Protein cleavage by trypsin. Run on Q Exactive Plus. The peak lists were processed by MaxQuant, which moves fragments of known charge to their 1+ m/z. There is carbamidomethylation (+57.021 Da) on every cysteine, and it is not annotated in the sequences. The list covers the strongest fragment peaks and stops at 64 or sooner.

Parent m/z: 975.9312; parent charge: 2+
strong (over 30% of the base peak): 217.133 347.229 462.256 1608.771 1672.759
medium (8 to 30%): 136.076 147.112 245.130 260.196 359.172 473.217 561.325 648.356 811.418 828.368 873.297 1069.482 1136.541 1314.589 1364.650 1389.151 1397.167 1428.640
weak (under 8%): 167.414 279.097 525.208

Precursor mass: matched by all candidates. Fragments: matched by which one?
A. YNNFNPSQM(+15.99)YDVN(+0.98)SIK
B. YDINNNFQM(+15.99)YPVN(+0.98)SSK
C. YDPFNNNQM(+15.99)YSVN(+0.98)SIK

Final answer: C, YDPFNNNQM(+15.99)YSVN(+0.98)SIK. Ion matches (b and y): 5 for A, 3 for B and 11 for C.

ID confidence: 99%
Labelled peaks:
y4	462.256
y14	1672.759
y3	347.229
y14-CH4SO	1608.771
internal PF-CO	217.133
y1	147.112
y14-NH3(2+)	828.368
y6	648.356
y7	811.418
internal PFN	359.172
y5	561.325
y2	260.196
y12	1428.640
internal PF	245.130
immonium Y	136.076
internal PFNN	473.217
y9-NH3	1069.482
y11	1314.589
y12-CH4SO	1364.650
b2	279.097